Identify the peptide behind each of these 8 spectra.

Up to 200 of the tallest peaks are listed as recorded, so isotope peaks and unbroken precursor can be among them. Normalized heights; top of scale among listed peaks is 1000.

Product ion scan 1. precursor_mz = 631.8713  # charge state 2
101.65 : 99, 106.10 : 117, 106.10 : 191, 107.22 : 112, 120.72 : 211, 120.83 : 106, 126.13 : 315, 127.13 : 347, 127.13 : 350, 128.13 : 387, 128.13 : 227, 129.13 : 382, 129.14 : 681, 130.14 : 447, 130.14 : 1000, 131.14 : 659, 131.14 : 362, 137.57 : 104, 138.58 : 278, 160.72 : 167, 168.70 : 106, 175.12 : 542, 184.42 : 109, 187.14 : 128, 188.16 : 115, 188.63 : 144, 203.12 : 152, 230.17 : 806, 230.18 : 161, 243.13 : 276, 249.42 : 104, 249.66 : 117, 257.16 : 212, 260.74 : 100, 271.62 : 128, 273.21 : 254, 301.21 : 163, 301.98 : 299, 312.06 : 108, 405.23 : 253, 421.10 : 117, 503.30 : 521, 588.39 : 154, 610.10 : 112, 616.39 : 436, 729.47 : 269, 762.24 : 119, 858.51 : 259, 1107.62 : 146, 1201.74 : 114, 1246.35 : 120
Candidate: (tmt)-ATTILEMVR - confident
Fragment annotation: reporter ion at 126.13 | reporter ion at 127.13 | reporter ion at 127.13 | reporter ion at 128.13 | reporter ion at 128.13 | reporter ion at 129.13 | reporter ion at 129.14 | reporter ion at 130.14 | reporter ion at 130.14 | reporter ion at 131.14 | reporter ion at 131.14 | y1 at 175.12 | intact tag at 230.17 | y2-NH3 at 257.16 | a1 at 273.21 | b1 at 301.21 | y3 at 405.23 | b3 at 503.30 | a4 at 588.39 | b4 at 616.39 | b5 at 729.47 | b6 at 858.51

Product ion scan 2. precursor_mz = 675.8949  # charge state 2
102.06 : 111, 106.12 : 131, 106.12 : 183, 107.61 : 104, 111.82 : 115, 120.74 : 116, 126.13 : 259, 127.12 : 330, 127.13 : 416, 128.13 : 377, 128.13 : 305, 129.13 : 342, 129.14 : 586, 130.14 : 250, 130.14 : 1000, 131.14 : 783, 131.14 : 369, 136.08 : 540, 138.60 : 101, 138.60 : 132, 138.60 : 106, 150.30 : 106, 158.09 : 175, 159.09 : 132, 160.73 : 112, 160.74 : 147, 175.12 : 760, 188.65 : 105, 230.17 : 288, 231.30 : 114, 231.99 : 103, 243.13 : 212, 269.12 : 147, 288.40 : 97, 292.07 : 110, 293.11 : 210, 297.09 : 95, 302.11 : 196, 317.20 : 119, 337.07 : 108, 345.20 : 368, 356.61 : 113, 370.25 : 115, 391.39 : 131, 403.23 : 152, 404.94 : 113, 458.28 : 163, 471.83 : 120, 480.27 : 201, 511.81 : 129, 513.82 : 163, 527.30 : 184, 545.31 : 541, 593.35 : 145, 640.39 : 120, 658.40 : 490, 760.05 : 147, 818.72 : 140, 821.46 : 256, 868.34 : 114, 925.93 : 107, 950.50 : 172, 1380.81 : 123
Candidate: (tmt)-DLSIYELLR - confident
Fragment annotation: immonium E at 102.06 | reporter ion at 126.13 | reporter ion at 127.12 | reporter ion at 127.13 | reporter ion at 128.13 | reporter ion at 128.13 | reporter ion at 129.13 | reporter ion at 129.14 | reporter ion at 130.14 | reporter ion at 130.14 | reporter ion at 131.14 | reporter ion at 131.14 | immonium Y at 136.08 | y1-NH3 at 158.09 | y1 at 175.12 | intact tag at 230.17 | int EL at 243.13 | int YE at 293.11 | a1 at 317.20 | b1 at 345.20 | b2 at 458.28 | b3-H2O at 527.30 | b3 at 545.31 | b4-H2O at 640.39 | b4 at 658.40 | b5 at 821.46 | b6 at 950.50

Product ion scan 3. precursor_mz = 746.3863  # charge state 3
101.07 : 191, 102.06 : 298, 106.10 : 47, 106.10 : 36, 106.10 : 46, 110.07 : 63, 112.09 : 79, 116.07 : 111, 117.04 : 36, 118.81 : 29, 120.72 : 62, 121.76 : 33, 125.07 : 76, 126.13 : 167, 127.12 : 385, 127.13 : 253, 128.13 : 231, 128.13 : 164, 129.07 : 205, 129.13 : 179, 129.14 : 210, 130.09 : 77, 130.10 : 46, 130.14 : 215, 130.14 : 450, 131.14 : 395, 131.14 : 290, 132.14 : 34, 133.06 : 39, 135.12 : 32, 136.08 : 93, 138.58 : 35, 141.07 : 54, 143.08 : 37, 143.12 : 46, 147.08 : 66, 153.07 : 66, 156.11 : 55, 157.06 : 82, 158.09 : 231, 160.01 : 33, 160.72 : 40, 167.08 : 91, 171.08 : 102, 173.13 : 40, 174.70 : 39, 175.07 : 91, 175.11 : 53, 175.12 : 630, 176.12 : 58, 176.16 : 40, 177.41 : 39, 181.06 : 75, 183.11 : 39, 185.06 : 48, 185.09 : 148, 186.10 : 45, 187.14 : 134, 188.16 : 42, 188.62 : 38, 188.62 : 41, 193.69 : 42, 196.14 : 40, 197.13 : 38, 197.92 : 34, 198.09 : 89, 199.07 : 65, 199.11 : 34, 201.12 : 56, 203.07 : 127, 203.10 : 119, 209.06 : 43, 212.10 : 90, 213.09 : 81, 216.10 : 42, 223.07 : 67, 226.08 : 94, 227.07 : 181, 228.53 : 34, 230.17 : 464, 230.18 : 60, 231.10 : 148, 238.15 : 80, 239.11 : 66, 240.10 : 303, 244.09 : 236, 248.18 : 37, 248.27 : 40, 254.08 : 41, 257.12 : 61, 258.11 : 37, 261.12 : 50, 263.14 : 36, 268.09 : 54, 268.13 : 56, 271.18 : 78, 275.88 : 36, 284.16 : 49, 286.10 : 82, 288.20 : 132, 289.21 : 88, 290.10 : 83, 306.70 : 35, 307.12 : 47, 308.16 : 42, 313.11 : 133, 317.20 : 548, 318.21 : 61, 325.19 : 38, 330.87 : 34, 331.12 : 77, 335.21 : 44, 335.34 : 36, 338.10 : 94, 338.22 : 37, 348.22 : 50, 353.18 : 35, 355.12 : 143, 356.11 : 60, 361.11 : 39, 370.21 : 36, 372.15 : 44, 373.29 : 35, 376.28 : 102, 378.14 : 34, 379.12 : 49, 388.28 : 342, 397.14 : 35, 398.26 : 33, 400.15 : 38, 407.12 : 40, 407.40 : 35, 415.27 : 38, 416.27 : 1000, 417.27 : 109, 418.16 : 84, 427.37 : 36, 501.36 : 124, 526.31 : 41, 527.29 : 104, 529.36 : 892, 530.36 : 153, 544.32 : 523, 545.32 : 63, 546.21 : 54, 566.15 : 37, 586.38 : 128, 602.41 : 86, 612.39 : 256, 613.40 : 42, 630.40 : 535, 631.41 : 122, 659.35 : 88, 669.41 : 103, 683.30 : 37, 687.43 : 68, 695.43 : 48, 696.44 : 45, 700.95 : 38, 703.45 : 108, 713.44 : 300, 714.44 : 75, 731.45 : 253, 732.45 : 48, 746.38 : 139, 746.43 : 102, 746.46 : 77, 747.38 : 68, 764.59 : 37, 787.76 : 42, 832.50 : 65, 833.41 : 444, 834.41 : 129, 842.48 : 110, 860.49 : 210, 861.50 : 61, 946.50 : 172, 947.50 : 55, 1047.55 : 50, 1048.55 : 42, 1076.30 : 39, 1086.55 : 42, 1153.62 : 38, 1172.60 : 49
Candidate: (tmt)-SVLTTEQDSTISSDQQLR - confident
Fragment annotation: immonium Q at 101.07 | immonium E at 102.06 | immonium R-NH3 at 112.09 | reporter ion at 126.13 | reporter ion at 127.12 | reporter ion at 127.13 | reporter ion at 128.13 | reporter ion at 128.13 | reporter ion at 129.13 | reporter ion at 129.14 | reporter ion at 130.14 | reporter ion at 130.14 | reporter ion at 131.14 | reporter ion at 131.14 | reporter ion M+1 at 132.14 | int SS-CO at 147.08 | int SS-H2O at 157.06 | y1-NH3 at 158.09 | int IS-CO at 173.13 | int SS at 175.07 | int TT-CO at 175.11 | y1 at 175.12 | y1 M+1 at 176.12 | int IS-H2O at 183.11 | int DS-H2O at 185.06 | int TT-H2O at 185.09 | int TT-H2O M+1 at 186.10 | int IS at 201.12 | int DS at 203.07 | int TT at 203.10 | int TE-H2O at 213.09 | int QD-CO at 216.10 | intact tag at 230.17 | int TE at 231.10 | int EQ-H2O at 240.10 | int QD at 244.09 | int QQ at 257.12 | int EQ at 258.11 | y2-NH3 at 271.18 | y2 at 288.20 | int SSD at 290.10 | int QDS-H2O at 313.11 | b1 at 317.20 | b1 M+1 at 318.21 | int QDS at 331.12 | int QQL at 370.21 | int DQQ at 372.15 | a2 at 388.28 | b2-H2O at 398.26 | b2 at 416.27 | b2 M+1 at 417.27 | int SSDQ at 418.16 | a3 at 501.36 | y4-H2O at 526.31 | y4-NH3 at 527.29 | b3 at 529.36 | b3 M+1 at 530.36 | y4 at 544.32 | y4 M+1 at 545.32 | a4 at 602.41 | b4-H2O at 612.39 | b4-H2O M+1 at 613.40 | b4 at 630.40 | b4 M+1 at 631.41 | y5 at 659.35 | a5 at 703.45 | b5-H2O at 713.44 | b5-H2O M+1 at 714.44 | b5 at 731.45 | b5 M+1 at 732.45 | a6 at 832.50 | y7 at 833.41 | y7 M+1 at 834.41 | b6-H2O at 842.48 | b6 at 860.49 | b6 M+1 at 861.50 | y8 at 946.50 | y8 M+1 at 947.50 | y9 at 1047.55 | y9 M+1 at 1048.55 | b8-NH3 at 1086.55 | b9-H2O at 1172.60

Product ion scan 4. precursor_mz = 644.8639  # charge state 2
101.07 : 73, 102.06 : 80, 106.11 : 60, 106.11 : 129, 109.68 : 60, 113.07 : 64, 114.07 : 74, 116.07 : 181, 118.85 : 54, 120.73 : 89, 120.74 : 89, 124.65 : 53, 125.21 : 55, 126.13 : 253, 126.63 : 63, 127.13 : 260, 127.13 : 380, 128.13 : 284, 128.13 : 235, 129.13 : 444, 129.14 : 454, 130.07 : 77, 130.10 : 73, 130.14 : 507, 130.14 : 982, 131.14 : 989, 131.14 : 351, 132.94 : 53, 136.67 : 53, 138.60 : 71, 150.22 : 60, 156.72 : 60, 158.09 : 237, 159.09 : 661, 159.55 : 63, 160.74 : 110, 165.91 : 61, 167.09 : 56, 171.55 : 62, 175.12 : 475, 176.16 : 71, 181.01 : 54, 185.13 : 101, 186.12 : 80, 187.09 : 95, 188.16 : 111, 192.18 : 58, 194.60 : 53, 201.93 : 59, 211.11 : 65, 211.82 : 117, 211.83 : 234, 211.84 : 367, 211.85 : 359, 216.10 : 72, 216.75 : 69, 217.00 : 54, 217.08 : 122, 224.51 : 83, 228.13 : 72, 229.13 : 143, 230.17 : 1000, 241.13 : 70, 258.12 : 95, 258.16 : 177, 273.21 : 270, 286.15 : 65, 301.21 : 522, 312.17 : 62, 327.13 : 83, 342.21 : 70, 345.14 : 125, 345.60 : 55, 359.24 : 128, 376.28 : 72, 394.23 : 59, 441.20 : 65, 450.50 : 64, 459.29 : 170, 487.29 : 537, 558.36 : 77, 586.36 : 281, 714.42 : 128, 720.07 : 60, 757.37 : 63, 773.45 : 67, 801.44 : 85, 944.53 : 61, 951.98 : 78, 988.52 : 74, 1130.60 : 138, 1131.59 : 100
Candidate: (tmt)-AWVQSELAR - confident
Fragment annotation: immonium Q at 101.07 | immonium E at 102.06 | reporter ion at 126.13 | reporter ion at 127.13 | reporter ion at 127.13 | reporter ion at 128.13 | reporter ion at 128.13 | reporter ion at 129.13 | reporter ion at 129.14 | reporter ion at 130.14 | reporter ion at 130.14 | reporter ion at 131.14 | reporter ion at 131.14 | y1-NH3 at 158.09 | immonium W at 159.09 | y1 at 175.12 | y2-NH3 at 229.13 | intact tag at 230.17 | a1 at 273.21 | b1 at 301.21 | int QSE-H2O at 327.13 | y3-NH3 at 342.21 | int QSE at 345.14 | y3 at 359.24 | a2 at 459.29 | b2 at 487.29 | a3 at 558.36 | b3 at 586.36 | b4 at 714.42 | a5 at 773.45 | b5 at 801.44 | y8 at 988.52

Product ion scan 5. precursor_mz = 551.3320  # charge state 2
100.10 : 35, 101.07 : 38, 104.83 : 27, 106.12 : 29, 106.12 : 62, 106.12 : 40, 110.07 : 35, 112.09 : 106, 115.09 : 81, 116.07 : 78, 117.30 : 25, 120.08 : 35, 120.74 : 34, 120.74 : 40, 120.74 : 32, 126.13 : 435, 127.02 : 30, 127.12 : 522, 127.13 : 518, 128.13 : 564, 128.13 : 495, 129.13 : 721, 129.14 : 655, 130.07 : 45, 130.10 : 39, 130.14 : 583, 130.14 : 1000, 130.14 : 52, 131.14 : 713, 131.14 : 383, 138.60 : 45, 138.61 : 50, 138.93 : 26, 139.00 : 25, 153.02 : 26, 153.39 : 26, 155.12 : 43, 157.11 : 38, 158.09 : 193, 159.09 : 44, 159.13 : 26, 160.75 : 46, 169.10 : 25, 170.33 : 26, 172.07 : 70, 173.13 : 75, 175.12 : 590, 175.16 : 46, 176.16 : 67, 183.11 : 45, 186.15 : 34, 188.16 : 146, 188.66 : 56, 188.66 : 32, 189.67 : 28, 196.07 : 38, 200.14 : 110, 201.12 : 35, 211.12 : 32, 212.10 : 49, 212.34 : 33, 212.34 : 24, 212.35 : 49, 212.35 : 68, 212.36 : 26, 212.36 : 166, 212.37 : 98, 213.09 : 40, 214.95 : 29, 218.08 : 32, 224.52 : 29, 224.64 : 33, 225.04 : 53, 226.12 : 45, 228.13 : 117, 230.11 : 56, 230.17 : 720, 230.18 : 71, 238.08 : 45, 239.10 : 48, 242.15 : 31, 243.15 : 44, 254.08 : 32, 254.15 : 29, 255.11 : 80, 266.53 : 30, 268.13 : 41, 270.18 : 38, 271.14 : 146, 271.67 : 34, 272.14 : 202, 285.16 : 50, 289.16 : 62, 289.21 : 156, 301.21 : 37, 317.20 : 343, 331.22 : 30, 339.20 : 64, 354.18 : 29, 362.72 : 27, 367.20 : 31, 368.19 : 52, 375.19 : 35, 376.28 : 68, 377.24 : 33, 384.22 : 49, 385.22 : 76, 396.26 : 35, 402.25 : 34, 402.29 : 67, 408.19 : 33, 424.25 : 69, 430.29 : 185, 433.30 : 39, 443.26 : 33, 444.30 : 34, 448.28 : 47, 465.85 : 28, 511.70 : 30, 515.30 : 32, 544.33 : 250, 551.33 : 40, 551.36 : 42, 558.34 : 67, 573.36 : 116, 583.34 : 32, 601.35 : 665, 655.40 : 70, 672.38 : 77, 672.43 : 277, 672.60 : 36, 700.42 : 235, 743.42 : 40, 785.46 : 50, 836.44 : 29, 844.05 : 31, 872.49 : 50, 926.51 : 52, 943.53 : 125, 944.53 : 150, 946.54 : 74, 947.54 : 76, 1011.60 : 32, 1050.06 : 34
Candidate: (tmt)-SINGVLNR - confident
Fragment annotation: immonium R-NH3 at 112.09 | reporter ion at 126.13 | reporter ion at 127.12 | reporter ion at 127.13 | reporter ion at 128.13 | reporter ion at 128.13 | reporter ion at 129.13 | reporter ion at 129.14 | reporter ion at 130.14 | reporter ion at 130.14 | reporter ion at 130.14 | reporter ion at 131.14 | reporter ion at 131.14 | y1-H2O at 157.11 | y1-NH3 at 158.09 | y1 at 175.12 | intact tag at 230.17 | int GVL at 270.18 | int NGV at 271.14 | y2-NH3 at 272.14 | int ING at 285.16 | y2 at 289.16 | a1 at 289.21 | b1 at 317.20 | int INGV at 384.22 | y3-NH3 at 385.22 | y3 at 402.25 | a2 at 402.29 | b2 at 430.29 | b3 at 544.33 | parent 2+ at 551.33 | y5 at 558.34 | a4 at 573.36 | b4-H2O at 583.34 | b4 at 601.35 | y6 at 672.38 | a5 at 672.43 | b5 at 700.42 | y7 at 785.46

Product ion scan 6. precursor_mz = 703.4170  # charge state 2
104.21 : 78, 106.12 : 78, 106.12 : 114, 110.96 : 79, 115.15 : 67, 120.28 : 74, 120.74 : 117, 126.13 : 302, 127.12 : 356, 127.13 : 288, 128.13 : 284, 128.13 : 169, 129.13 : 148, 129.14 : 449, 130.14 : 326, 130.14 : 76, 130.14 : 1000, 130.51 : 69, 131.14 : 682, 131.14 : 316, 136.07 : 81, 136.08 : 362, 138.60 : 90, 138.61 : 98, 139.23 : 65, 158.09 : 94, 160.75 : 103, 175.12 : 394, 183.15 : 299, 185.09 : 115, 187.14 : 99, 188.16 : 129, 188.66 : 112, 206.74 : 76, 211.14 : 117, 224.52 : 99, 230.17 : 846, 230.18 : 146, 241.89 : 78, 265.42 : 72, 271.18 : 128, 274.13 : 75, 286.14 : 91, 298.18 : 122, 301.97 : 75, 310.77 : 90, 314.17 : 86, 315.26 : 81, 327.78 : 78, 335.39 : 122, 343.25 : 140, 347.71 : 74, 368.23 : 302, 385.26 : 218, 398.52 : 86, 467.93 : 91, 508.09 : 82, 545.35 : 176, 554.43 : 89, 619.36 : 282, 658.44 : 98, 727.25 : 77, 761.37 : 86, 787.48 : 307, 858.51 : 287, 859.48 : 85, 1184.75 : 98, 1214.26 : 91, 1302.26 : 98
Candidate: (tmt)-LTTLEAYPIR - confident
Fragment annotation: reporter ion at 126.13 | reporter ion at 127.12 | reporter ion at 127.13 | reporter ion at 128.13 | reporter ion at 128.13 | reporter ion at 129.13 | reporter ion at 129.14 | reporter ion at 130.14 | reporter ion at 130.14 | reporter ion at 130.14 | reporter ion at 131.14 | reporter ion at 131.14 | immonium Y at 136.08 | y1-NH3 at 158.09 | y1 at 175.12 | intact tag at 230.17 | y2-NH3 at 271.18 | int LEA at 314.17 | a1 at 315.26 | b1 at 343.25 | y3-NH3 at 368.23 | y3 at 385.26 | b3 at 545.35 | y5 at 619.36 | b4 at 658.44 | b5 at 787.48 | b6 at 858.51

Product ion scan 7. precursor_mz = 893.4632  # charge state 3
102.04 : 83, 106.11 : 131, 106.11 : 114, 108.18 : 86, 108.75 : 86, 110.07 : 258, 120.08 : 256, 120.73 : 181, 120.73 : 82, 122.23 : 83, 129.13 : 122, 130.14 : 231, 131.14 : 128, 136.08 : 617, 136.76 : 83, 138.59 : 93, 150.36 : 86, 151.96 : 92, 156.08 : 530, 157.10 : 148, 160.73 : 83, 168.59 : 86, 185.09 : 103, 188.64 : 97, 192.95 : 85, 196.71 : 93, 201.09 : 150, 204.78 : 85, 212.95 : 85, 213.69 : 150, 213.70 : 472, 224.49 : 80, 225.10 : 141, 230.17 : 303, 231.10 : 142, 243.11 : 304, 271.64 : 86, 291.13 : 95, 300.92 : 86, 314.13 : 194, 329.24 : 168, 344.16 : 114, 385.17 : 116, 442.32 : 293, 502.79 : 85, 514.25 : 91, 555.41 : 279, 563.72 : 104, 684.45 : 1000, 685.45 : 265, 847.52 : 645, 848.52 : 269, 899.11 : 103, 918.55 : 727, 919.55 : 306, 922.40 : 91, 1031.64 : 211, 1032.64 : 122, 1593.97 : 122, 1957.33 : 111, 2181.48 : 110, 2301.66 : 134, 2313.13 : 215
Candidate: (tmt)-VILEYALITEAEGFPSEAATTSH - probable
Fragment annotation: immonium H at 110.07 | immonium F at 120.08 | reporter ion at 129.13 | reporter ion at 130.14 | reporter ion at 131.14 | immonium Y at 136.08 | y1 at 156.08 | int PS-CO at 157.10 | int PS at 185.09 | int EA at 201.09 | y2-H2O at 225.10 | intact tag at 230.17 | int TE at 231.10 | y2 at 243.11 | int PSE at 314.13 | b1 at 329.24 | y3 at 344.16 | int PSEA at 385.17 | b2 at 442.32 | b3 at 555.41 | b4 at 684.45 | b4 M+1 at 685.45 | b5 at 847.52 | b5 M+1 at 848.52 | b6 at 918.55 | b6 M+1 at 919.55 | b7 at 1031.64 | b7 M+1 at 1032.64

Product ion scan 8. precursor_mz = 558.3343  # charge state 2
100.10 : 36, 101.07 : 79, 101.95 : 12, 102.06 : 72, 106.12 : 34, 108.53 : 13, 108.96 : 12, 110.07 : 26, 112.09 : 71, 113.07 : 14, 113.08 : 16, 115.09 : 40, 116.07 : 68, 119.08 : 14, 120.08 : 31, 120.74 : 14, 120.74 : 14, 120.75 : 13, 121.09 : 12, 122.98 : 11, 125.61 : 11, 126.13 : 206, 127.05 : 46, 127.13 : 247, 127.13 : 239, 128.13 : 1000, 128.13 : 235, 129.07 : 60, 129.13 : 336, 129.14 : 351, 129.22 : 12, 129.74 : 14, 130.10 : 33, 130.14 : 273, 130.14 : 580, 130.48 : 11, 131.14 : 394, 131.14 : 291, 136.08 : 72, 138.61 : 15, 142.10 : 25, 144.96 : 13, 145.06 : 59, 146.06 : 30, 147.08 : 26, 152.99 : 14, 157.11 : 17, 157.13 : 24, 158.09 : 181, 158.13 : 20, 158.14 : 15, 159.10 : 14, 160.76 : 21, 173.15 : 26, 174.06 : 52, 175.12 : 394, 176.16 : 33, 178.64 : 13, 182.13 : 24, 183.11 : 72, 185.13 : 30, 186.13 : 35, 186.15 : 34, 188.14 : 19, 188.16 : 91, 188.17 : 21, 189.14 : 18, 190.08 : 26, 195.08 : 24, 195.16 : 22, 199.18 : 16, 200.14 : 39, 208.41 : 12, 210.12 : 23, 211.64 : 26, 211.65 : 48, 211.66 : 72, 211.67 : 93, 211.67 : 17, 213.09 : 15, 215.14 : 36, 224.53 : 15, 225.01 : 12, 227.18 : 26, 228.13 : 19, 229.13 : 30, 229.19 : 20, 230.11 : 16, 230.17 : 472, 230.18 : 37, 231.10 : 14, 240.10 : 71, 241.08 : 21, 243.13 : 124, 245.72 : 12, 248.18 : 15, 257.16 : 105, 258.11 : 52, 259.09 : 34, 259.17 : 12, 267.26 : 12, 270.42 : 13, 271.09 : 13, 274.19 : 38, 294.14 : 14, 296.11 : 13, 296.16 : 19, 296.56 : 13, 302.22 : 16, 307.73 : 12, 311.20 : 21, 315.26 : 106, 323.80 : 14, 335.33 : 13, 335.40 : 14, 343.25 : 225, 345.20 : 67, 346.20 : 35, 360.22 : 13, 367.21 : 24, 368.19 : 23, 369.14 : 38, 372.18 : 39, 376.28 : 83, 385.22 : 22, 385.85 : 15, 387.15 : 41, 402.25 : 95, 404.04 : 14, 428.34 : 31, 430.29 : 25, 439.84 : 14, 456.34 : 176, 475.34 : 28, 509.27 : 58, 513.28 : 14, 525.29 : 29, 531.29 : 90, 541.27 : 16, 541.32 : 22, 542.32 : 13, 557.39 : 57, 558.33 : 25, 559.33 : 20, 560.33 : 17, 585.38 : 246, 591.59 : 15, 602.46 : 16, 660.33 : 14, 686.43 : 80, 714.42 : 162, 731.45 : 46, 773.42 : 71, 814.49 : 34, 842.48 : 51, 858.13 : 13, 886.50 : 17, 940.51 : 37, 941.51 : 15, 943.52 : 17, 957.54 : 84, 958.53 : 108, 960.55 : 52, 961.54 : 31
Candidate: (tmt)-LLEEQVR - confident
Fragment annotation: immonium Q at 101.07 | immonium E at 102.06 | immonium R-NH3 at 112.09 | reporter ion at 126.13 | reporter ion at 127.13 | reporter ion at 127.13 | reporter ion at 128.13 | reporter ion at 128.13 | reporter ion at 129.13 | reporter ion at 129.14 | reporter ion at 130.14 | reporter ion at 130.14 | reporter ion at 131.14 | reporter ion at 131.14 | y1-H2O at 157.11 | y1-NH3 at 158.09 | y1-NH3 M+1 at 159.10 | y1 at 175.12 | intact tag at 230.17 | y2-NH3 at 257.16 | y2 at 274.19 | a1 at 315.26 | b1 at 343.25 | int EEQ-H2O at 369.14 | int LEE at 372.18 | y3-NH3 at 385.22 | int EEQ at 387.15 | y3 at 402.25 | a2 at 428.34 | b2 at 456.34 | y4-H2O at 513.28 | y4 at 531.29 | parent 2+ at 558.33 | b3 at 585.38 | y5 at 660.33 | a4 at 686.43 | b4 at 714.42 | y6 at 773.42 | a5 at 814.49 | b5 at 842.48

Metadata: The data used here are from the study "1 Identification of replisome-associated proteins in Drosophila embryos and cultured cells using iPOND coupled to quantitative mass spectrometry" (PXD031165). Species sampled: Drosophila melanogaster. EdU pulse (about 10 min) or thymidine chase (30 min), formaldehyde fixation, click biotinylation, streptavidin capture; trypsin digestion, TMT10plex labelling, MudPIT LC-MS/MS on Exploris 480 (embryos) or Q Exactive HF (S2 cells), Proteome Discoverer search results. Sample conditions: material: whole embryos; time: 3-5 h after egg laying (post-MZT); extract: iPOND streptavidin pull-down of EdU-labelled nascent chromatin; multiplexed conditions: EdU pulse and thymidine chase replicates. The protease used was trypsin. The experiment used HCD for fragmentation.